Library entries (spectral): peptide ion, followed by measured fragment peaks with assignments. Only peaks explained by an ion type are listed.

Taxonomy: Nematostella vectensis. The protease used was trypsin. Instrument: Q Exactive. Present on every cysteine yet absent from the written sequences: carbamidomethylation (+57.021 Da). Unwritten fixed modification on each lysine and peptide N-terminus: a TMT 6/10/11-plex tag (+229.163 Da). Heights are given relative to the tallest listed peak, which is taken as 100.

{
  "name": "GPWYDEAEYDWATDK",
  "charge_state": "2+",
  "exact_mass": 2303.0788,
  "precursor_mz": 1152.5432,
  "peak_list": [[136.0750,8,"imm. Y"],[159.0910,6,"imm. W"],[230.1691,100,"intact tag"],[256.1421,3,"internal PW-CO"],[259.1960,9,"a1"],[284.1382,7,"internal PW"],[287.1904,21,"b1"],[376.2741,74,"y1"],[384.2435,3,"b2"],[491.3012,12,"y2"],[542.3263,16,"a3"],[562.2294,3,"internal PWYD"],[570.3213,15,"b3"],[592.3473,14,"y3"],[663.3835,15,"y4"],[705.3886,11,"a4"],[733.3837,13,"b4"],[848.4078,32,"b5"],[949.4556,3,"a6"],[964.4898,6,"y6"],[977.4503,15,"b6"],[1048.4846,7,"b7"],[1127.5499,5,"y7"],[1144.0345,7,"parent-NH3 2+"],[1177.5205,9,"b8"],[1327.6270,4,"y9"],[1439.6493,3,"y10-NH3"],[1455.6194,9,"b10"],[1571.6936,3,"y11"],[1641.7001,3,"b11"]]
}
Estimated confidence: near certain

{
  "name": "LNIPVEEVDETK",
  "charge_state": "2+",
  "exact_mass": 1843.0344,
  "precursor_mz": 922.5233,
  "peak_list": [[169.1328,3,"internal PV-CO"],[197.1274,3,"internal PV"],[230.1692,78,"intact tag"],[315.2576,17,"a1"],[326.1696,4,"internal PVE"],[343.2527,30,"b1"],[376.2741,23,"y1"],[429.3003,9,"a2"],[455.2119,5,"internal PVEE"],[457.2951,100,"b2"],[477.3214,20,"y2"],[542.3838,60,"a3"],[554.2778,5,"internal PVEEV"],[570.3784,56,"b3"],[588.3513,4,"y3-H2O"],[606.3634,36,"y3"],[637.8358,2,"y9 2+"],[669.3054,3,"internal PVEEVD"],[721.3889,16,"y4"],[766.4993,6,"b5"],[820.4572,11,"y5"],[895.5406,7,"b6"],[931.4885,2,"y6-H2O"],[949.5005,8,"y6"],[1024.5831,8,"b7"],[1078.5403,9,"y7"],[1123.6526,4,"b8"],[1177.6096,5,"y8"],[1238.6760,13,"b9"],[1256.6584,5,"y9-H2O"],[1274.6609,84,"y9"],[1367.7183,5,"b10"],[1387.7474,5,"y10"],[1468.7632,2,"b11"],[1484.7563,2,"y11-NH3"],[1501.7887,10,"y11"]]
}
Estimated confidence: near certain